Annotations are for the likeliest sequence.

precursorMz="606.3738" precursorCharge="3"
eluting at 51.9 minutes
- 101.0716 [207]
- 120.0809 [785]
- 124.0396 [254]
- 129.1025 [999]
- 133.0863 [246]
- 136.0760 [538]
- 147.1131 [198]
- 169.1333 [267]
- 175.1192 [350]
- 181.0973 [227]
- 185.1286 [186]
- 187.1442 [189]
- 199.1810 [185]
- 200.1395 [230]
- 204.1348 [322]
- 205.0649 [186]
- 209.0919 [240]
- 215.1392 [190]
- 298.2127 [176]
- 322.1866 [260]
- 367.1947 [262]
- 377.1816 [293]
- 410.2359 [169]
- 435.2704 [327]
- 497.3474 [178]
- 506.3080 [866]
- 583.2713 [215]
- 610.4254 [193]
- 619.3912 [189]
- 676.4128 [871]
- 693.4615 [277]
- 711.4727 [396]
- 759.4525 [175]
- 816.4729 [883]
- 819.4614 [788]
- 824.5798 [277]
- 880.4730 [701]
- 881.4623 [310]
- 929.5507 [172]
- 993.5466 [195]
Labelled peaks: 816.47 y8-CH4SO, 676.41 y6, 506.31 y4, 120.08 immonium F, 880.47 y8, 711.47 b7, 175.12 y1, 435.27 y3, 693.46 b7-H2O, 322.19 y2, 200.14 b2, 993.55 y9, 610.43 b6, 215.14 int. LT, 187.14 int. LT-CO, 619.39 y5, 205.06 int. GM(ox), 185.13 int. IA, 497.35 b5, 298.21 int. LIA, 759.45 y7-CH4SO, 929.55 y9-CH4SO
Top candidate: AKLIALTLLGM(ox)GLALFR (0.99)
Modified residues: oxidation on M11
Formula: C85H149N21O20S
Theoretical neutral mass: 1816.1008 Da
Precursor error: -0.7 ppm
Matched intensity: 57%
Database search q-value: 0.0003
Observed mass: 1816.100 Da

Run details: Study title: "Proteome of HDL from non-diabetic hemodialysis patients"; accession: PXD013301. Taxon: Homo sapiens. Experimental condition: material: HDL from plasma; clinical group: hemodialysis, non-diabetic. Proteins were digested with trypsin. The mass spectrometer used for acquisition was Q Exactive.